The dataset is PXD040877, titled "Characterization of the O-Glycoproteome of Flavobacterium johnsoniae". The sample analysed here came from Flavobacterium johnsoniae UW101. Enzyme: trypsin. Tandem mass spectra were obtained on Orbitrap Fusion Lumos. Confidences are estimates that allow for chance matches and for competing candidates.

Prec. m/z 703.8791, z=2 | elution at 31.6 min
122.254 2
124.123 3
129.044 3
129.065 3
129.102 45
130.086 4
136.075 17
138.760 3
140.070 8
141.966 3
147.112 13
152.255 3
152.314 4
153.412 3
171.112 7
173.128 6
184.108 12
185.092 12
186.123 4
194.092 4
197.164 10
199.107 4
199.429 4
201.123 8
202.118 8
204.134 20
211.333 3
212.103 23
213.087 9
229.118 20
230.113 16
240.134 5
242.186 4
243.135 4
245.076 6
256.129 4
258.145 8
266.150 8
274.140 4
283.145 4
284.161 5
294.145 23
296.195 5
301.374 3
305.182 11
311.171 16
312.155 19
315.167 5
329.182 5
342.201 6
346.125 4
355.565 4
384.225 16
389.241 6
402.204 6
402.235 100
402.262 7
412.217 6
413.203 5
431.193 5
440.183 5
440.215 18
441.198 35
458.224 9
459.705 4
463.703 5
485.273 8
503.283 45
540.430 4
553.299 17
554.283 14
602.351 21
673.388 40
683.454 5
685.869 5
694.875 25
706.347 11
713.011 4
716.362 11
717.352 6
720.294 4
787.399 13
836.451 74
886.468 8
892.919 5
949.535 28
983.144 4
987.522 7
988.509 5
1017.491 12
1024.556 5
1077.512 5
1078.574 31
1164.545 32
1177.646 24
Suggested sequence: QTVELYAVTPTGK (0.99)
Formula: C63H103N15O21 | Monoisotopic mass: 1405.7453 Da | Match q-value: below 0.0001 | From protein: Uncharacterized protein (Fjoh_3246, A5FEV3) | Taxon: Flavobacterium johnsoniae | Neutral mass: 1405.744 Da | Residues the ladder does not order: Q1-T2
Explained peaks:
| m/z | ion |
|---|---|
| 129.102 | y1-H2O |
| 130.086 | y1-NH3 |
| 136.075 | immonium Y |
| 147.112 | y1 |
| 171.112 | int(AV) |
| 173.128 | int(TV-CO) |
| 186.123 | y2-H2O |
| 199.107 | int(TP) |
| 201.123 | int(TV) |
| 202.118 | a2 |
| 204.134 | y2 |
| 212.103 | b2-H2O |
| 213.087 | b2-NH3 |
| 229.118 | int(VE) |
| 230.113 | b2 |
| 243.135 | int(EL) |
| 256.129 | int(PTG) |
| 305.182 | y3 |
| 311.171 | b3-H2O |
| 312.155 | b3-NH3 |
| 329.182 | b3 |
| 342.201 | int(VEL) |
| 384.225 | y4-H2O |
| 402.235 | y4 |
| 440.215 | b4-H2O |
| 441.198 | b4-NH3 |
| 458.224 | b4 |
| 485.273 | y5-H2O |
| 503.283 | y5 |
| 553.299 | b5-H2O |
| 554.283 | b5-NH3 |
| 602.351 | y6 |
| 673.388 | y7 |
| 694.875 | p-H2O^2 |
| 716.362 | b6-H2O |
| 717.352 | b6-NH3 |
| 787.399 | b7-H2O |
| 836.451 | y8 |
| 886.468 | b8-H2O |
| 949.535 | y9 |
| 987.522 | b9-H2O |
| 1078.574 | y10 |
| 1177.646 | y11 |
Another precursor seems to contribute: KISEEIMADIEK, 2+, precursor 703.36. Ions: b2 242.186, y3 389.241, y6 706.347, b9 1017.491, y9 1077.512, y10 1164.545